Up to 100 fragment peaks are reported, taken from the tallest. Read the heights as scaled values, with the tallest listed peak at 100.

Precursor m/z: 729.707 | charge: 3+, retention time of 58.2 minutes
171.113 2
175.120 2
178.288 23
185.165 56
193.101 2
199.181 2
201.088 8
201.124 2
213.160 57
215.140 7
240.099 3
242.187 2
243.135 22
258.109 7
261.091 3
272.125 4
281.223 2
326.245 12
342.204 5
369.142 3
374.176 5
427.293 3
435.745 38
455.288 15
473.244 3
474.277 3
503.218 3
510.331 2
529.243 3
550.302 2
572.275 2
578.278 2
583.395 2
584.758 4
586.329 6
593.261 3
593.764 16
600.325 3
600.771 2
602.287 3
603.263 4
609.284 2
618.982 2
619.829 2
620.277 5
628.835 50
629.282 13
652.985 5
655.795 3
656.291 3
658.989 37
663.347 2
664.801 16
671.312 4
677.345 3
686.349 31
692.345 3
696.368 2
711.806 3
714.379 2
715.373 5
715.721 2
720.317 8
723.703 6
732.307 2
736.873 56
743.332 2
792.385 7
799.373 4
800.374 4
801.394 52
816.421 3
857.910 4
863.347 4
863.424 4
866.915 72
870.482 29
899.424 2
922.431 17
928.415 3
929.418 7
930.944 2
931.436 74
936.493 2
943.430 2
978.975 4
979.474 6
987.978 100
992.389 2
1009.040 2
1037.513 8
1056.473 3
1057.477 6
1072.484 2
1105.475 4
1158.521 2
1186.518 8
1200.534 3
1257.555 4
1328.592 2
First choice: LVIEMETN(+0.98)GTIDPEEAIRR
Assignment confidence: 90%
Mods: deamidation on N8
Monoisotopic mass: 2186.0889 Da
Intensity explained: 70%
From protein: DNA-directed RNA polymerase subunit alpha (rpoA, P0A7Z6)
Protein positions: 201-219
Protein's organism: Escherichia coli
Observed mass: 2186.099 Da
Ion assignments: 175.120 [y1 +R], 870.482 [y7], 435.745 [y7²⁺], 600.325 [y10²⁺ +TID], 628.835 [y11²⁺ +G], 686.349 [y12²⁺ +N(+0.98)], 736.873 [y13²⁺ +T], 801.394 [y14²⁺ +E], 866.915 [y15²⁺ +M], 987.978 [y17²⁺ +IE], 658.989 [y17³⁺], 1037.513 [y18²⁺ +V], 213.160 [b2 +LV], 326.245 [b3 +I], 455.288 [b4 +E], 586.329 [b5 +M], 715.373 [b6 +E], 816.421 [b7 +T], 619.829 [y11-H2O²⁺], 677.345 [y12-H2O²⁺], 792.385 [y14-H2O²⁺], 857.910 [y15-H2O²⁺], 922.431 [y16-H2O²⁺], 978.975 [y17-H2O²⁺], 979.474 [y17-NH3²⁺], 1072.484 [b10-NH3], 185.165 [a2], 427.293 [a4], 723.703 [parent-H2O³⁺], 201.088 [internal EA], 215.140 [internal TI], 243.135 [internal IE], 261.091 [internal EM], 342.204 [internal VIE], 374.176 [internal IEM], 473.244 [internal VIEM], 503.218 [internal IEME], 696.368 [internal PEEAIR]

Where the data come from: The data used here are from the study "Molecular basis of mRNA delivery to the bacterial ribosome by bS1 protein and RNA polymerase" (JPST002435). Sampled organism(s): Escherichia coli. Conditions of this sample: fraction: peptide SEC fraction 7. Digested with trypsin. Data were collected with HCD fragmentation on Orbitrap Fusion Lumos.